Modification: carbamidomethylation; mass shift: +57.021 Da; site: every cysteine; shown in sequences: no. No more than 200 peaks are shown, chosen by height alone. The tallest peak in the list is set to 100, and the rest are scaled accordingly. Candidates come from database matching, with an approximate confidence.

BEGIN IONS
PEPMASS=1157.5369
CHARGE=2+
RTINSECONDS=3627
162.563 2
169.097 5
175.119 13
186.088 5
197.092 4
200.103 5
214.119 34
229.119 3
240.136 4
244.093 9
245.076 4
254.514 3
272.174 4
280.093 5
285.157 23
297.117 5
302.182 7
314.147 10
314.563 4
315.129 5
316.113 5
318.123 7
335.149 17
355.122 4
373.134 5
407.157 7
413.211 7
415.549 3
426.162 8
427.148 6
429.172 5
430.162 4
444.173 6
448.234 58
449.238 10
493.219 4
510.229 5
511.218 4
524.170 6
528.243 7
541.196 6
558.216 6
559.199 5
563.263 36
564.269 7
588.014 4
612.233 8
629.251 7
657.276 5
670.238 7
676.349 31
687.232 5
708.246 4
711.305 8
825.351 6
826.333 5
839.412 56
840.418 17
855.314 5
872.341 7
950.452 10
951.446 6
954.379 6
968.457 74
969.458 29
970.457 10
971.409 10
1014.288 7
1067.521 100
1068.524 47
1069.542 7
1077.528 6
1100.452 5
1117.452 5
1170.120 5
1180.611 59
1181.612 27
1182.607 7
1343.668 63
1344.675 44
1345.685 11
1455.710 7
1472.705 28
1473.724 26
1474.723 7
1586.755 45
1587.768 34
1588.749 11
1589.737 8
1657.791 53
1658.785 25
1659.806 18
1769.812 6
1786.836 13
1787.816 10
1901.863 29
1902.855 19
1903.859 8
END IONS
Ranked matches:
1. VNAQDEANEYIVEYLDLCR | confident
Molecular formula: C99H152N26O36S
Theoretical neutral mass: 2313.0583 Da
Precursor mass error: +0.4 ppm
Organism: Gibberella zeae
Neutral mass: 2313.059 Da
Order taken from the database: V1-N2
Fragment ions:
175.12 y(1)+
335.15 y(2)+
448.23 y(3)+
563.26 y(4)+
676.35 y(5)+
839.41 y(6)+
968.46 y(7)+
1067.52 y(8)+
1180.61 y(9)+
1343.67 y(10)+
1472.71 y(11)+
1586.76 y(12)+
1657.79 y(13)+
1786.84 y(14)+
1901.86 y(15)+
214.12 b(2)+
285.16 b(3)+
413.21 b(4)+
528.24 b(5)+
971.41 b(9)+
318.12 y(2)-NH3+
1769.81 y(14)-NH3+
197.09 b(2)-NH3+
510.23 b(5)-H2O+
511.22 b(5)-NH3+
954.38 b(9)-NH3+
1117.45 b(10)-NH3+
186.09 internal NA
200.10 internal AQ
229.12 internal VE
244.09 internal QD
245.08 internal DE
314.15 internal NAQ
315.13 internal AQD
316.11 internal DEA
373.13 internal QDE
407.16 internal NEY
429.17 internal NAQD
444.17 internal AQDE
449.24 y(3)+ iso1
564.27 y(4)+ iso1
840.42 y(6)+ iso1
969.46 y(7)+ iso1
970.46 y(7)+ iso2
1068.52 y(8)+ iso1
1181.61 y(9)+ iso1
1182.61 y(9)+ iso2
1344.68 y(10)+ iso1
1345.69 y(10)+ iso2
1587.77 y(12)+ iso1
1658.79 y(13)+ iso1
1902.86 y(15)+ iso1
1903.86 y(15)+ iso2

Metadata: Organism(s): Fusarium graminearum. Protein cleavage by trypsin. The instrument was Q Exactive.